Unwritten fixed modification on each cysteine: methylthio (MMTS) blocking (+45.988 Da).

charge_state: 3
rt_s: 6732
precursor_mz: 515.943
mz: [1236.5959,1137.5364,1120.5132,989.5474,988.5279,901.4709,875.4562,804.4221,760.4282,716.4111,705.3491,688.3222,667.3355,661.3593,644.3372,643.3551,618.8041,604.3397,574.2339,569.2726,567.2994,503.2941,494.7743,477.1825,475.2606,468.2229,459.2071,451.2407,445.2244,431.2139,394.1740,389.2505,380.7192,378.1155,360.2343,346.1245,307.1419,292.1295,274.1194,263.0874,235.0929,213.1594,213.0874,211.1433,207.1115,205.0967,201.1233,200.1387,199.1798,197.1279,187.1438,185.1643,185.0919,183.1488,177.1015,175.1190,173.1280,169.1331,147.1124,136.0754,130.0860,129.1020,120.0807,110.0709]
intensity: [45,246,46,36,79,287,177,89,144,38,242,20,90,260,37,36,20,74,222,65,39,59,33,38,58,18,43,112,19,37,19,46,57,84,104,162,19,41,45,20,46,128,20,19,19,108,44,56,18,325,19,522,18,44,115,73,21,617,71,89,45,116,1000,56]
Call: VLPVCLDVGTNNKK, 0.99
Mods: only the fixed ones; Calculated monoisotopic mass: 1544.8055 Da; Intensity explained: 42%; Cleavages seen: 11 of 13; Protein match: NAD-dependent malic enzyme, mitochondrial (MAE1, P36013); Precursor neutral mass: 1544.807 Da; Residues the ladder does not order: V1-L2, N12-K13
Assignments: 185.1643: a2 | 661.3593: y6 | 1137.5364: y10 | 574.2339: PVCLD internal | 875.4562: y8 | 346.1245: PVC internal | 760.4282: y7 | 213.1594: b2 | 129.1020: y1-H2O | 667.3355: y12++ | 378.1155: CLD internal | 604.3397: y5 | 147.1124: y1 | 569.2726: y10++ | 503.2941: y4 | 380.7192: y7++ | 389.2505: y3 | 1120.5132: y10-NH3 | 1236.5959: y11 | 130.0860: y1-NH3 | 459.2071: LPVC internal | 477.1825: VCLD internal | 644.3372: y6-NH3 | 643.3551: y6-H2O | 494.7743: y9++ | 618.8041: y11++ | 445.2244: y12+++

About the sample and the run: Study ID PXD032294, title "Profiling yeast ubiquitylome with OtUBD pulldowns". The material is from Saccharomyces cerevisiae. Recorded for this sample: material: whole cell lysate, affinity pulldown eluate; medium: YPD; time: mid-exponential phase. The digestion used trypsin. Instrument = Q Exactive.